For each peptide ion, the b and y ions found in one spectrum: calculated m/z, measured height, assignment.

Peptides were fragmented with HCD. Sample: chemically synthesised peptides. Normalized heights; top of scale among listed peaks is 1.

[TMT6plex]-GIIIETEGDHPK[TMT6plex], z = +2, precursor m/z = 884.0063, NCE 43
(287.192 0.470) b1
(376.276 0.280) y1
(400.276 0.610) b2
(473.328 1.000) y2
(513.360 0.510) b3
(610.387 0.150) y3
(626.444 0.190) b4
(755.486 0.230) b5
(782.436 0.030) y5
(856.534 0.050) b6
(985.577 0.030) b7
(1012.526 0.030) y7
(1042.598 0.030) b8
(1157.625 0.140) b9

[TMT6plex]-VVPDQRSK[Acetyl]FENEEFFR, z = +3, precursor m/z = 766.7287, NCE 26
(175.119 0.060) y1
(329.239 0.070) b1
(428.307 0.100) b2
(462.777 0.020) b6²⁺
(469.256 0.050) y3
(591.346 0.010) b8²⁺
(598.298 0.040) y4
(640.387 0.850) b4
(729.401 0.020) b10²⁺
(786.423 0.010) b11²⁺
(829.900 1.000) y12²⁺
(841.384 0.020) y6
(850.944 0.030) b12²⁺
(915.465 0.040) b13²⁺
(935.940 0.020) y14²⁺
(985.474 0.020) y15²⁺
(988.999 0.010) b14²⁺
(1062.534 0.010) b15²⁺

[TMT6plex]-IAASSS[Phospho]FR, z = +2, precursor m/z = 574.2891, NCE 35
(175.119 0.790) y1
(322.187 1.000) y2
(343.254 0.790) b1
(414.291 0.360) b2
(485.328 0.450) b3
(572.361 0.720) b4
(659.393 0.080) b5

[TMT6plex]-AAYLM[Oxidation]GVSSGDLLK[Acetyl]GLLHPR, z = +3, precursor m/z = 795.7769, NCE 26
(175.119 0.070) y1
(272.172 1.000) y2
(409.231 0.580) y3
(431.767 0.200) y7²⁺
(522.315 0.190) y4
(535.308 0.120) b3
(544.851 0.130) y9²⁺
(602.364 0.070) y10²⁺
(648.392 0.210) b4
(674.391 0.080) y12²⁺
(692.420 0.690) y6
(717.907 0.190) y13²⁺
(795.427 0.250) b5
(847.455 0.090) b14²⁺
(852.449 0.220) b6
(862.526 0.440) y7
(875.966 0.180) b15²⁺
(951.517 0.420) b7
(1057.579 0.250) b18²⁺
(1088.694 0.120) y9
(1297.630 0.100) b11
(1434.806 0.170) y13

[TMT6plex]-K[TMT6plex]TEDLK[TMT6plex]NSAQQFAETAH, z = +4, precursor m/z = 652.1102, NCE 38
(156.077 1.000) y1
(227.114 0.160) y2
(294.218 0.020) b1²⁺
(328.162 0.060) y3
(344.742 0.010) b2²⁺
(409.263 0.030) b3²⁺
(457.204 0.020) y4
(466.776 0.160) b4²⁺
(468.301 0.050) b6³⁺
(506.315 0.040) b7³⁺
(523.318 0.010) b5²⁺
(528.241 0.020) y5
(535.326 0.070) b8³⁺
(559.005 0.100) b9³⁺
(601.691 0.170) b10³⁺
(644.377 0.170) b11³⁺
(693.400 0.040) b12³⁺
(701.947 0.020) b6²⁺
(717.079 0.020) b13³⁺
(758.969 0.020) b7²⁺
(802.485 0.030) b8²⁺
(817.455 0.010) b16³⁺
(838.003 0.040) b9²⁺
(902.033 0.050) b10²⁺
(932.545 0.040) b4
(966.062 0.040) b11²⁺

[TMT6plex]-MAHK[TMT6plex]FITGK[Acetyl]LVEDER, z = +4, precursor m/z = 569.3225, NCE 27
(175.119 0.110) y1
(285.157 0.050) b3²⁺
(304.162 0.380) y2
(309.526 0.180) b4³⁺
(324.153 0.120) y5²⁺
(358.549 0.250) b5³⁺
(380.695 0.060) y6²⁺
(396.244 0.160) b6³⁺
(419.188 0.240) y3
(429.926 0.080) b7³⁺
(432.248 0.040) b2
(448.934 0.060) b8³⁺
(463.786 0.120) b4²⁺
(465.748 0.070) y7²⁺
(505.635 0.790) b9³⁺
(537.320 0.250) b5²⁺
(543.330 0.290) b10³⁺
(548.231 0.890) y4
(576.353 0.070) b11³⁺
(593.862 0.300) b6²⁺
(644.386 0.170) b7²⁺
(647.299 1.000) y5
(672.897 0.140) b8²⁺
(757.950 0.440) b9²⁺
(760.384 0.520) y6
(814.492 0.140) b10²⁺
(987.511 0.100) y8
(1088.558 0.080) y9